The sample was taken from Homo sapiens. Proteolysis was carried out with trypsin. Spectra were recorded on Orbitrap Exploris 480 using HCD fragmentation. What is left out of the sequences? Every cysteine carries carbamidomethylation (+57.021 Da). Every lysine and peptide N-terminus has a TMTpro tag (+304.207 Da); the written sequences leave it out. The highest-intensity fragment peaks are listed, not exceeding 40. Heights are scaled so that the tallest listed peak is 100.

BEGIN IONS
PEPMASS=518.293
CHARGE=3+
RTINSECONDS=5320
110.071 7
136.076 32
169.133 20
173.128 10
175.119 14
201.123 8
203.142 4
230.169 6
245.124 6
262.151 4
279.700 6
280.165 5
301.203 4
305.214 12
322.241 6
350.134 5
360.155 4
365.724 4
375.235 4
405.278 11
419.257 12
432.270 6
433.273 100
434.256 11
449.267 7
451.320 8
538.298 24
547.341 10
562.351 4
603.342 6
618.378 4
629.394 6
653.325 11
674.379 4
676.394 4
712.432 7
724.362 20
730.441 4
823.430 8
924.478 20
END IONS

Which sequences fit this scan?
QPVTVADYISR
Certainty: very high, 99%
Also possible: -

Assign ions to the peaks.
136.076,immonium Y
173.128,int(VT-CO)
175.119,y1
201.123,int(VT)
245.124,y2-NH3
262.151,y2
305.214,whole tag
350.134,int(ADY)
375.235,y3
405.278,a1
433.273,b1
538.298,y4
629.394,b3
653.325,y5
712.432,b4-H2O
724.362,y6
730.441,b4
823.430,y7
924.478,y8

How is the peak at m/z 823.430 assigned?
m/z 823.430 is labelled y7, which refers to the last 7 residues (VADYISR), charge 1+.